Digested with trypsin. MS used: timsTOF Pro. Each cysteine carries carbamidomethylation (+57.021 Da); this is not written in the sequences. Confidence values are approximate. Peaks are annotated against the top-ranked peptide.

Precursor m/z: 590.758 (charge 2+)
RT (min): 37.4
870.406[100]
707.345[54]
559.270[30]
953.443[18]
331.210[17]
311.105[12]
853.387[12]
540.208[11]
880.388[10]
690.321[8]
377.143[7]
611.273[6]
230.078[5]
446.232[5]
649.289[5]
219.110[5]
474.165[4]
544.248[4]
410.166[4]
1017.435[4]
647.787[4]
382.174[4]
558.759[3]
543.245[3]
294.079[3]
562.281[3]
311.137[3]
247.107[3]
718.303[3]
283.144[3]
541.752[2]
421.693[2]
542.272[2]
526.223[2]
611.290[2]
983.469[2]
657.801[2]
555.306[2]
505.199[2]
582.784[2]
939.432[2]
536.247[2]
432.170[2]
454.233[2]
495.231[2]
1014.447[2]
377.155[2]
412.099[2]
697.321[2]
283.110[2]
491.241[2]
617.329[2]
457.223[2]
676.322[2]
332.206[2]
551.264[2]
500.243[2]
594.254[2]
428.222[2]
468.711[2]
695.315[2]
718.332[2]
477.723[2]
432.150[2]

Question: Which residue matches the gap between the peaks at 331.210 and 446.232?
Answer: A gap of 115.022 fits aspartate (D), residue mass 115.027.

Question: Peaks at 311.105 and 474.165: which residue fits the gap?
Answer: The spacing comes out at 163.060. That corresponds to tyrosine (Y), residue mass 163.063.

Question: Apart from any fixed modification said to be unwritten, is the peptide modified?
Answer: Reportable modification: yes; oxidation on M2.

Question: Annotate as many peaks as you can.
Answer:
ion	m/z
y3 +VGR	331.210
y4 +D	446.232
y6 +FN	707.345
y7 +Y	870.406
y8 +M[Oxidation]	1017.435
b2 +YM[Oxidation]	311.105
b3 +Y	474.165
y4-18	428.222
y5-18	542.272
y5-17	543.245
y6-17	690.321
y7-17	853.387
y8-64	953.443
b2-64	247.107
b3-64	410.166
a2	283.110
p-64^2	558.759
internal ND	230.078
internal YF-28	283.144
internal YF	311.137
internal FND	377.143
internal YFND	540.208

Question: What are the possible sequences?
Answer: YM[Oxidation]YFNDVGR
Estimated confidence: high, 99%
Competing matches: -